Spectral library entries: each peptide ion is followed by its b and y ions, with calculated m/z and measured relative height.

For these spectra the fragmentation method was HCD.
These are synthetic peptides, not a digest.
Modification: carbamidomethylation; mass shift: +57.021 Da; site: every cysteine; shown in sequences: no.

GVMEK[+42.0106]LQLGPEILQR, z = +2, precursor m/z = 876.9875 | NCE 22
175.119	70	y1
288.138	20	b3
303.178	90	y2
416.262	170	y3
417.180	30	b4
529.346	40	y4
587.286	120	b5
668.901	40	y11^2+
700.370	220	b6
733.422	50	y12^2+
755.441	340	y6
798.943	110	y13^2+
812.462	999	y7
828.428	210	b7
925.547	360	y8
941.512	529	b8
998.534	190	b9
1053.605	320	y9
1166.689	200	y10
1224.629	20	b11
1336.795	40	y11
1337.713	80	b12
1450.797	50	b13
1465.837	20	y12
1578.856	30	b14

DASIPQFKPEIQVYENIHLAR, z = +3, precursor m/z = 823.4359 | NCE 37
175.119	195	y1
187.071	792	b2
246.156	146	y2
248.653	61	y4^2+
274.103	999	b3
359.240	195	y3
362.217	24	y6^2+
426.738	24	y7^2+
496.299	414	y4
508.270	49	y8^2+
609.383	134	y5
612.299	49	b6
613.824	12	b11^2+
678.375	37	y11^2+
723.426	353	y6
727.388	122	b13^2+
759.367	12	b7
791.423	73	y13^2+
852.469	366	y7
855.470	97	y14^2+
929.005	12	y15^2+
984.515	37	b9
1015.532	695	y8
1041.560	73	y17^2+
1113.557	12	b10
1114.600	317	y9
1226.642	49	b11
1242.659	244	y10
1355.743	122	y11
1484.786	61	y12
1581.838	853	y13
1709.933	49	y14
1857.002	24	y15

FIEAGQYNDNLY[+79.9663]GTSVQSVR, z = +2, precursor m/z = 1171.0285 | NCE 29
175.119	270	y1
261.160	310	b2
274.187	100	y2
361.219	420	y3
390.202	260	b3
461.239	130	b4
489.278	569	y4
518.261	50	b5
588.346	150	y5
646.320	150	b6
675.378	490	y6
776.426	160	y7
809.383	160	b7
833.448	999	y8
848.372	60	y14^2+
923.426	40	b8
940.912	50	y16^2+
976.431	50	y17^2+
1038.453	40	b9
1040.952	50	y18^2+
1076.477	719	y9
1189.561	300	y10
1265.580	50	b11
1303.604	340	y11
1418.631	280	y12
1532.674	390	y13
1695.737	360	y14
1880.818	110	y16

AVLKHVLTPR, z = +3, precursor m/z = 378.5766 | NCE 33
171.113	150	b2
175.119	200	y1
272.172	250	y2
275.179	20	b5^2+
284.197	20	b3
361.719	939	y6^2+
373.219	360	y3
412.292	20	b4
425.767	140	y7^2+
482.309	130	y8^2+
486.303	999	y4
531.843	50	y9^2+
549.351	60	b5
585.372	929	y5
648.419	50	b6
722.431	719	y6
850.526	80	y7

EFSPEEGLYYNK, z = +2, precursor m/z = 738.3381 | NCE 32
147.113	190	y1
261.156	559	y2
277.118	470	b2
364.150	70	b3
424.219	539	y3
508.240	30	y8^2+
556.767	999	y9^2+
587.282	609	y4
600.283	140	y10^2+
700.366	120	y5
757.388	629	y6
886.430	609	y7
1015.473	450	y8
1112.526	939	y9
1199.558	420	y10

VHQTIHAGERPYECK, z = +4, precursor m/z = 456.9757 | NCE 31
147.113	117	y1
237.135	489	b2
307.143	351	y2
348.655	21	y5^2+
358.696	128	b6^2+
365.193	85	b3
377.200	11	b10^3+
394.214	32	b7^2+
416.193	457	y10^3+
426.705	42	y6^2+
436.186	32	y3
453.887	32	y11^3+
466.241	138	b4
487.570	64	y12^3+
491.227	21	y7^2+
506.920	96	b13^3+
519.737	361	y8^2+
530.256	170	y13^3+
555.256	999	y9^2+
575.942	595	y14^3+
579.325	96	b5
599.249	21	y4
623.785	478	y10^2+
680.327	106	y11^2+
696.302	96	y5
730.851	159	y12^2+
794.880	53	y13^2+
1038.467	64	y8
1109.504	64	y9